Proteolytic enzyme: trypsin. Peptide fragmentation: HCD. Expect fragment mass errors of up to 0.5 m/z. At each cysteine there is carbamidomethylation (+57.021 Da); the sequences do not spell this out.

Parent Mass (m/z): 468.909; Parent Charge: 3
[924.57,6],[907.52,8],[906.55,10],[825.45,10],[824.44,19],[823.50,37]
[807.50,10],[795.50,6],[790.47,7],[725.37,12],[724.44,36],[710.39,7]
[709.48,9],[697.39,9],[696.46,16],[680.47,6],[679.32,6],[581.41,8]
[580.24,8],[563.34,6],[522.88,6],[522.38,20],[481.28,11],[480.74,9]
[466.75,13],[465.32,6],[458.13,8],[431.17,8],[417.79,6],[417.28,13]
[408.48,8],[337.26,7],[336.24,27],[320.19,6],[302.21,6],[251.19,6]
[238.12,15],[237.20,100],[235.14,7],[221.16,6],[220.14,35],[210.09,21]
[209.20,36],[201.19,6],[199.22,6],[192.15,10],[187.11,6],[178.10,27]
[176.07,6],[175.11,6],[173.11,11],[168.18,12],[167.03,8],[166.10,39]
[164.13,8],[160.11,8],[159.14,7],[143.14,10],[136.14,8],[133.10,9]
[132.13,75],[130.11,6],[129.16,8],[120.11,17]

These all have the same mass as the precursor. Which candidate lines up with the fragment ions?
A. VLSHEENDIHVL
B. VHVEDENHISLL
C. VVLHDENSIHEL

Candidate B, VHVEDENHISLL. Matched b and y ions stand at 4 for A, 11 for B and 3 for C.

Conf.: 99%
Assignments:
132.13,y(1)
209.20,a(2)
237.20,b(2)
336.24,b(3)
465.32,b(4)
480.74,b(8)++
580.24,b(5)
696.46,y(6)
697.39,y(6) iso1
709.48,b(6)
807.50,y(7)-H2O
823.50,b(7)
824.44,b(7) iso1